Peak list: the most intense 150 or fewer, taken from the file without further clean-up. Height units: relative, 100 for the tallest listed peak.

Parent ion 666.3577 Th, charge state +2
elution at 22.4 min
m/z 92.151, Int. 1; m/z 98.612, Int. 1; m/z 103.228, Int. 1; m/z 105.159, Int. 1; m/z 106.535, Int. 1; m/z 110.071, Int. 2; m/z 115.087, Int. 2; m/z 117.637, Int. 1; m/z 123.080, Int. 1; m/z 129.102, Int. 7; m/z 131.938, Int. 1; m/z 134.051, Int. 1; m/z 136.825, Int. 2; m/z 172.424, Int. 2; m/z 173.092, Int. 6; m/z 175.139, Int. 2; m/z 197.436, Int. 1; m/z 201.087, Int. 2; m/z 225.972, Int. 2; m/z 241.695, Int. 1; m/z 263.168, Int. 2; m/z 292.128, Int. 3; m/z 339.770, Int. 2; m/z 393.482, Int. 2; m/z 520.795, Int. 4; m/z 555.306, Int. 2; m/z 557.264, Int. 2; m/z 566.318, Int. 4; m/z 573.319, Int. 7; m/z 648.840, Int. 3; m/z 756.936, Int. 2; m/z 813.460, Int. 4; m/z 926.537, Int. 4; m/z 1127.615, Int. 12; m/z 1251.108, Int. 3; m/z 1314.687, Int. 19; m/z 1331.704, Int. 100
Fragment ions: 173.092 [a2] | 201.087 [b2] | 292.128 [y2] | 520.795 [b9 2+] | 555.306 [b10-H2O 2+] | 557.264 [b5] | 566.318 [y9 2+] | 813.460 [b7] | 926.537 [b8] | 1127.615 [b10] | 1331.704 [precursor]
Hits:
#1 AEEARKKINSW, 0.99
Mods: none | Precursor mass error: +1.1 ppm | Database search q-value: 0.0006 | Protein's organism: Homo sapiens | Observed mass: 1330.701 Da

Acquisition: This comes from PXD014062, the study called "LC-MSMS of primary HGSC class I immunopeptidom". The sample was obtained from Homo sapiens. Conditions of this sample: material: ovarian tumor tissue; clinical group: high-grade serous ovarian carcinoma; extract: MHC class I immunoprecipitated peptides (W6/32). The peptides went into the measurement without being digested by a protease. The instrument was Q Exactive HF.